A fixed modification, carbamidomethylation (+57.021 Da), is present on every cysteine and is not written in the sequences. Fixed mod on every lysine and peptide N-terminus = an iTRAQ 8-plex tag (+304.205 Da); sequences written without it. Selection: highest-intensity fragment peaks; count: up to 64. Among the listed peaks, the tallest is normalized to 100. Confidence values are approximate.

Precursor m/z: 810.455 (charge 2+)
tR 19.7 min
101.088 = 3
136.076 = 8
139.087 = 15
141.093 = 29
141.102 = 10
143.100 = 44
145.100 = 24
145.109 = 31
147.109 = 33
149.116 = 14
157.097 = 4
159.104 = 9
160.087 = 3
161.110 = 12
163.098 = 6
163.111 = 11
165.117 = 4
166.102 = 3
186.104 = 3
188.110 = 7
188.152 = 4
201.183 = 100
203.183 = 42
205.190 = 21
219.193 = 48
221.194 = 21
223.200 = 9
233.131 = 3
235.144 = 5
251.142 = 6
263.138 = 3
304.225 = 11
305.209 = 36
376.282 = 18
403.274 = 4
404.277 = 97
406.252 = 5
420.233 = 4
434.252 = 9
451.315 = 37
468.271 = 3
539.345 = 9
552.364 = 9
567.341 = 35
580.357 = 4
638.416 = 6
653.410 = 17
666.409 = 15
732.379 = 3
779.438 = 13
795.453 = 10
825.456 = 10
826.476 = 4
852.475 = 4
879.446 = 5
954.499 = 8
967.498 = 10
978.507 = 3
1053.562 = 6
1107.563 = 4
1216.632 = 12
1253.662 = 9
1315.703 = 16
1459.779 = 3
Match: VYVEGDTTK [99%]
Modifications: only the fixed ones
Theoretical neutral mass: 1618.9028 Da
Backbone bonds with an ion: 8 of 8
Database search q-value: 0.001
Source protein: ATP-dependent zinc metalloprotease FtsH (ftsH, B0JL29)
Peak identities:
101.088 = 3 "?"
136.076 = 8 "imm Y"
139.087 = 15 "?"
141.093 = 29 "?"
141.102 = 10 "?"
143.100 = 44 "?"
145.100 = 24 "?"
145.109 = 31 "?"
147.109 = 33 "?"
149.116 = 14 "?"
157.097 = 4 "?"
159.104 = 9 "?"
160.087 = 3 "?"
161.110 = 12 "?"
163.098 = 6 "?"
163.111 = 11 "?"
165.117 = 4 "?"
166.102 = 3 "?"
186.104 = 3 "?"
188.110 = 7 "?"
188.152 = 4 "?"
201.183 = 100 "?"
203.183 = 42 "?"
205.190 = 21 "?"
219.193 = 48 "?"
221.194 = 21 "?"
223.200 = 9 "?"
233.131 = 3 "?"
235.144 = 5 "?"
251.142 = 6 "?"
263.138 = 3 "?"
304.225 = 11 "?"
305.209 = 36 "tag ion"
376.282 = 18 "a1"
403.274 = 4 "?"
404.277 = 97 "b1"
406.252 = 5 "?"
420.233 = 4 "?"
434.252 = 9 "?"
451.315 = 37 "y1"
468.271 = 3 "?"
539.345 = 9 "a2"
552.364 = 9 "y2"
567.341 = 35 "b2"
580.357 = 4 "?"
638.416 = 6 "a3"
653.410 = 17 "y3"
666.409 = 15 "b3"
732.379 = 3 "?"
779.438 = 13 "?"
795.453 = 10 "b4"
825.456 = 10 "y5"
826.476 = 4 "?"
852.475 = 4 "b5"
879.446 = 5 "?"
954.499 = 8 "y6"
967.498 = 10 "b6"
978.507 = 3 "?"
1053.562 = 6 "y7"
1107.563 = 4 "?"
1216.632 = 12 "y8"
1253.662 = 9 "?"
1315.703 = 16 "?"
1459.779 = 3 "?"

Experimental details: Sample origin: Microcystis aeruginosa. Protease: trypsin. These are HCD spectra acquired on Q Exactive HF.